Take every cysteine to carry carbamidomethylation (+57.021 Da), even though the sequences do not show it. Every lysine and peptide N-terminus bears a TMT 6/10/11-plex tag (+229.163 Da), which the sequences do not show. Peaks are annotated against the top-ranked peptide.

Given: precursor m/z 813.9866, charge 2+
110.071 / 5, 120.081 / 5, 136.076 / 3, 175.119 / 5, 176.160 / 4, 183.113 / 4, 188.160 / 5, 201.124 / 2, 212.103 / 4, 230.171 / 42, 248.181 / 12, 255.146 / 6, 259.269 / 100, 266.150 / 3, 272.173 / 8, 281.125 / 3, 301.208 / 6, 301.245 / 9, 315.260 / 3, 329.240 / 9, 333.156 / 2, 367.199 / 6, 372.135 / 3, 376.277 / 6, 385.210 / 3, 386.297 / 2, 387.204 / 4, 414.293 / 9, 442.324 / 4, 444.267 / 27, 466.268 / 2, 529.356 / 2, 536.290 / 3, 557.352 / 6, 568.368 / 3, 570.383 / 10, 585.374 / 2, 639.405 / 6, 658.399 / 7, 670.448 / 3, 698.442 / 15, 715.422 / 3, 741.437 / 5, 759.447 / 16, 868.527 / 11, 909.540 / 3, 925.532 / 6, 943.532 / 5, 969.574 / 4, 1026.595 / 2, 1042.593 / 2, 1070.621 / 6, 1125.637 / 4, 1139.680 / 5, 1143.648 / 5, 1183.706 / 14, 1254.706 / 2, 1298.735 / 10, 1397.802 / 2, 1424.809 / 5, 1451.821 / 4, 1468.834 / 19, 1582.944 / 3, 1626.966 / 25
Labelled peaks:
| m/z | ion |
|---|---|
| 175.119 | y1 |
| 272.173 | y2 |
| 585.374 | y5 |
| 868.527 | y8 |
| 969.574 | y9 |
| 1070.621 | y10 |
| 1183.706 | y11 |
| 1298.735 | y12 |
| 329.240 | b1 |
| 444.267 | b2 |
| 557.352 | b3 |
| 658.399 | b4 |
| 759.447 | b5 |
| 943.532 | b7 |
| 1042.593 | b8 |
| 1143.648 | b9 |
| 255.146 | y2-NH3 |
| 741.437 | b5-H2O |
| 1125.637 | b9-H2O |
| 301.245 | a1 |
| 529.356 | a3 |
| 1626.966 | parent |
| 385.210 | internal-TPSV |
| 230.171 | intact tag |
Best candidate: VDITTPSVTVIPR
Match probability: 99%
Alternatives: none in contention
Modified residues: only the fixed ones; Precursor error: +1.9 ppm; Matched intensity: 45%; Protein: Flagellar motor switch phosphatase FliY (fliY, P24073); Position in protein: 64-76; Species: Bacillus subtilis; Observed mass: 1625.959 Da; Residues whose order the peaks leave open: P6-S7, V10-I11

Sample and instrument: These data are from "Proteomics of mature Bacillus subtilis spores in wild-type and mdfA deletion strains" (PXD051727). The analysed material came from Bacillus subtilis PY79. Conditions of this sample: strain: PY79; material: mature spores; extract: high pH reversed-phase peptide fraction; fraction: 5. The proteins underwent trypsin digestion. The measurements were made on Orbitrap Fusion.